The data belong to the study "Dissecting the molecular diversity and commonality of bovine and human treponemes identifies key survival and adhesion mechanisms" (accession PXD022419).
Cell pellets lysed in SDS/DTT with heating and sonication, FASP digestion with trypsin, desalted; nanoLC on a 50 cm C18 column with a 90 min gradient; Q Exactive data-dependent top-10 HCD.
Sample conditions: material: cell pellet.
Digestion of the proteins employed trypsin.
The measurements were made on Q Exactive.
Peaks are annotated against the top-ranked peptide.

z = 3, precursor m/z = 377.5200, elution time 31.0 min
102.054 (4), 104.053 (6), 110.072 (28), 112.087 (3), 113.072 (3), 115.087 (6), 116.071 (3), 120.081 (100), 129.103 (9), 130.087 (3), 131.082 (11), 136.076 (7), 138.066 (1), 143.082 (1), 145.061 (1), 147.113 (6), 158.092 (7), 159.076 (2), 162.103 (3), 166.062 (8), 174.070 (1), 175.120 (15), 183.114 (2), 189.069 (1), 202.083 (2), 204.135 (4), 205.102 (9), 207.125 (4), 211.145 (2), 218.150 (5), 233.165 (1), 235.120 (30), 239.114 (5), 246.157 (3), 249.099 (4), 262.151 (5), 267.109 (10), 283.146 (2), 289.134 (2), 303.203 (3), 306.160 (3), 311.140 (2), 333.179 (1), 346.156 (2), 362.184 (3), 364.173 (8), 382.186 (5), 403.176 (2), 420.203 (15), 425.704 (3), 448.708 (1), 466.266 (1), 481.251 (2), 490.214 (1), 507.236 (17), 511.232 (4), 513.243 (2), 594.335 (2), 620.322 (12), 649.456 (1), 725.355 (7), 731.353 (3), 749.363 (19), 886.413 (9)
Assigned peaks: y1 (175.120), y2 (306.160), y4 (420.203), y5 (507.236), y6 (620.322), y7 (749.363), y8 (886.413), b3 (382.186), b4 (511.232), y1-NH3 (158.092), y2-NH3 (289.134), y3-NH3 (346.156), y4-NH3 (403.176), y5-NH3 (490.214), y7-H2O (731.353), internal SG (145.061), internal GM (189.069), internal SGG (202.083), internal PH-CO (207.125), internal PH (235.120), internal HE-CO (239.114), internal HE-H2O (249.099), internal HE (267.109), immonium E (102.054), immonium M (104.053), immonium H (110.072), immonium R-NH3 (112.087), immonium F (120.081)
Sequences that fit:
#1 FPHELSGGMR | 99%
Molecular formula: C49H75N15O14S
Theoretical neutral mass: 1129.5339 Da
Backbone bonds with an ion: 7 of 9
Neutral mass: 1129.538 Da